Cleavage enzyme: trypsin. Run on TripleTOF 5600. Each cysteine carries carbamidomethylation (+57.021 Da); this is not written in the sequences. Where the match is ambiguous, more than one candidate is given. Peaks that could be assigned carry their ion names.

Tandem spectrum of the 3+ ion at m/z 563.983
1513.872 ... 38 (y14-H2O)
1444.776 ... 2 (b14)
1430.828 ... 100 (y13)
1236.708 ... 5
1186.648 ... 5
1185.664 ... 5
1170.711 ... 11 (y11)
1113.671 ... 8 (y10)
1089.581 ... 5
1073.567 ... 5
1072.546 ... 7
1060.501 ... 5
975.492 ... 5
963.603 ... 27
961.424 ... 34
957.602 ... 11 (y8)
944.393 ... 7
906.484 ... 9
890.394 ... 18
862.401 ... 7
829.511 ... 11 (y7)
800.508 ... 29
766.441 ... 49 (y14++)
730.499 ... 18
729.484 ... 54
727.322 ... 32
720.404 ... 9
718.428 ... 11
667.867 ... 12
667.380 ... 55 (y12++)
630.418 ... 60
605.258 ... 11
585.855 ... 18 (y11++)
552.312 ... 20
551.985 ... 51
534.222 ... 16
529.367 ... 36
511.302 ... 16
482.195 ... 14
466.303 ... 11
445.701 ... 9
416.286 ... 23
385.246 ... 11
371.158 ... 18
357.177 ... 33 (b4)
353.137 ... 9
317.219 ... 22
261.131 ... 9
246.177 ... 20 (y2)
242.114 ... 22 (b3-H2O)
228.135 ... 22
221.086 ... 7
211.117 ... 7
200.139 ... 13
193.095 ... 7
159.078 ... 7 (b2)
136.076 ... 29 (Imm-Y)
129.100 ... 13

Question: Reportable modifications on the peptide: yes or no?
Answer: None to report.

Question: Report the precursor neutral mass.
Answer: 1688.927 Da, which is the difference m/z − 1.00728 multiplied by 3.

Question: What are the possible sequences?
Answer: GTTPYGGVKLEDLIVK 95%

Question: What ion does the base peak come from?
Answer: The peak at m/z 1430.828 comes from y13, that is, the last 13 residues (PYGGVKLEDLIVK), charge 1+.

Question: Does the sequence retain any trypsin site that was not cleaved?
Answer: The enzyme failed to cut after K9, giving a count of 1.